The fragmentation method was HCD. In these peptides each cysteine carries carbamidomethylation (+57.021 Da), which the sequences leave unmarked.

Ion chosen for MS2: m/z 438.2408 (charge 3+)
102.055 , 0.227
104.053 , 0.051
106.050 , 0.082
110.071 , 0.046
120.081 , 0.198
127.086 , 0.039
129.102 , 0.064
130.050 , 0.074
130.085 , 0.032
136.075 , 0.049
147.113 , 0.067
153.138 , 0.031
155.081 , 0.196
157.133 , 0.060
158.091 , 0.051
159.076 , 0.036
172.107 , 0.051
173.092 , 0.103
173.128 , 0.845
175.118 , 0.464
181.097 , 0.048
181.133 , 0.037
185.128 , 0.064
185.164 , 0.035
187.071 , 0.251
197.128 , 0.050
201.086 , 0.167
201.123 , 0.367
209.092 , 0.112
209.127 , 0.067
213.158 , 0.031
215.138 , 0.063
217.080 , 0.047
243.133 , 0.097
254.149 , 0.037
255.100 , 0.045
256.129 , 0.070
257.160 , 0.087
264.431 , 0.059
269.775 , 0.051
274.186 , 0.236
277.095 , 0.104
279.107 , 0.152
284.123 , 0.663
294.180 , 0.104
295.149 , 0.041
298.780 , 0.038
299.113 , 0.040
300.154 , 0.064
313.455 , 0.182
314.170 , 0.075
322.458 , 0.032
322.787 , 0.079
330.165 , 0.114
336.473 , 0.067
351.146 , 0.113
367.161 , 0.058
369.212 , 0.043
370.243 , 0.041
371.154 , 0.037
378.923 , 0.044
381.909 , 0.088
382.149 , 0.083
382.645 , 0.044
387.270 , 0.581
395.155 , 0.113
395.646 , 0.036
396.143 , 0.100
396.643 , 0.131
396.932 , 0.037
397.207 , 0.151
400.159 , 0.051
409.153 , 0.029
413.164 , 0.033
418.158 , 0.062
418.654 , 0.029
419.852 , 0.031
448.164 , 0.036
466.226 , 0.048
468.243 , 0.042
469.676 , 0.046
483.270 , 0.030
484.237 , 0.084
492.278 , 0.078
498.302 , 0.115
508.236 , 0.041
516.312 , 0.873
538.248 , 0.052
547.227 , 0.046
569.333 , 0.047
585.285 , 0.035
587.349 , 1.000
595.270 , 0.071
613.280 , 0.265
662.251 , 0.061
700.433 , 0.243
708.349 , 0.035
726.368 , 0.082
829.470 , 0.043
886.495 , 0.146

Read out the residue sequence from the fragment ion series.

The precursor at m/z 438.2408 with charge 3+ has a neutral mass of 1311.701 Da.

The y series is read from the C-terminus and starts from water plus a proton (19.018):
y1 175.118: +156.100 = R
y2 274.186: +99.068 = V
y3 387.270: +113.084 = L/I
y4 516.312: +129.042 = E
y5 587.349: +71.037 = A
y6 700.433: +113.084 = L/I
y7 829.470: +129.037 = E
y8 886.495: +57.025 = G
From the end of the y ladder to the whole peptide (MH+): 426.21 = a gap (residues unknown)

With a proton (1.007) as the starting point, the b ladder from the N-terminus reads:
b2 201.123: +200.116 = a gap that may be L/I + S, or T + V (this step gives no order)
b3 330.165: +129.042 = E
b5 484.237: +154.072 = a gap that may be G + P (this step gives no order)
b6 613.280: +129.043 = E
b7 726.368: +113.088 = L/I

Between the cleavages of b 330.165 and y 886.495, by the precursor mass: 97.06 = P

That gives <200.116>EPGELAELVR; these steps do not settle the rest. Any L could be I.

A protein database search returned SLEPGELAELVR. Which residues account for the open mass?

200.116: SL, 200.116 by calculation
Total: 1311.703 Da calculated, 1311.701 Da from the precursor.

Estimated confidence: 0.99
Peak labels: 587.349 -> y5; 516.312 -> y4; 173.128 -> a2; 284.123 -> int. EPG; 387.270 -> y3; 175.118 -> y1; 201.123 -> b2; 613.280 -> b6; 187.071 -> int. GE; 700.433 -> y6; 274.186 -> y2; 102.055 -> immonium E; 155.081 -> int. PG; 201.086 -> int. AE; 397.207 -> int. LEPG; 886.495 -> y8; 498.302 -> y4-H2O; 330.165 -> b3; 294.180 -> y5^2; 173.092 -> int. AE-CO; 243.133 -> int. LE; 257.160 -> y2-NH3; 484.237 -> b5; 726.368 -> b7; 492.278 -> y9^2; 314.170 -> int. ELA; 595.270 -> b6-H2O; 185.128 -> int. LA; 300.154 -> int. GEL; 215.138 -> int. LE-CO; 157.133 -> int. LA-CO; 158.091 -> y1-NH3; 466.226 -> b5-H2O; 569.333 -> y5-H2O; 829.470 -> y7; 468.243 -> int. PGELA; 370.243 -> y3-NH3; 127.086 -> int. PG-CO; 159.076 -> int. GE-CO; 185.164 -> int. LV-CO; 708.349 -> b7-H2O; 585.285 -> a6; 413.164 -> int. EPGE; 213.158 -> int. LV; 483.270 -> y9-H2O^2